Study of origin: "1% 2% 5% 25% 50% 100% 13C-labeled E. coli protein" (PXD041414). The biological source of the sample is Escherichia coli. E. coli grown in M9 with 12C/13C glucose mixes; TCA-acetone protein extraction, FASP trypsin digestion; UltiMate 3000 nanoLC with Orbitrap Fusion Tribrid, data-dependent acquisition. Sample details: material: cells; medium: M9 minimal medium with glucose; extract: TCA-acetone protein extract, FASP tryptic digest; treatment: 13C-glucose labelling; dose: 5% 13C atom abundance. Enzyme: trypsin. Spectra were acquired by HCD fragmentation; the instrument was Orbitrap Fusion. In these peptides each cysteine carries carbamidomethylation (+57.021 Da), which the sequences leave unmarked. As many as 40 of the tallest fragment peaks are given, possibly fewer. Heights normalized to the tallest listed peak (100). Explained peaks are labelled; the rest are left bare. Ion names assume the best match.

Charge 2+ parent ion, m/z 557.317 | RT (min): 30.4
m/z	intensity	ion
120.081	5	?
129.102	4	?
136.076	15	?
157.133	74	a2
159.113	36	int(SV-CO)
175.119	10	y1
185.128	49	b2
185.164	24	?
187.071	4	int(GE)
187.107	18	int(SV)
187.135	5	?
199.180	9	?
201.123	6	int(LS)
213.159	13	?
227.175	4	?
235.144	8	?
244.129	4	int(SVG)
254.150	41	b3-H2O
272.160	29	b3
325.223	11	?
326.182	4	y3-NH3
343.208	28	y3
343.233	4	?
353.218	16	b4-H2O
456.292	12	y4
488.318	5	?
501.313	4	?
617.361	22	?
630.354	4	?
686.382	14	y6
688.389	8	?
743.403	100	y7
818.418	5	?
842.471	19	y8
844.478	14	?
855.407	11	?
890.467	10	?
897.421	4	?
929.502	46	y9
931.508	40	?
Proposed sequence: ALSVGETLPAR
Chance of being right: 0.99
Molecular formula: C48H84N14O16
Explained intensity: 69%
Backbone bonds with an ion: 7 of 10
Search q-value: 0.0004
Precursor neutral mass: 1112.619 Da
Order not shown by the fragments: A1-L2, E6-T7, P9-A10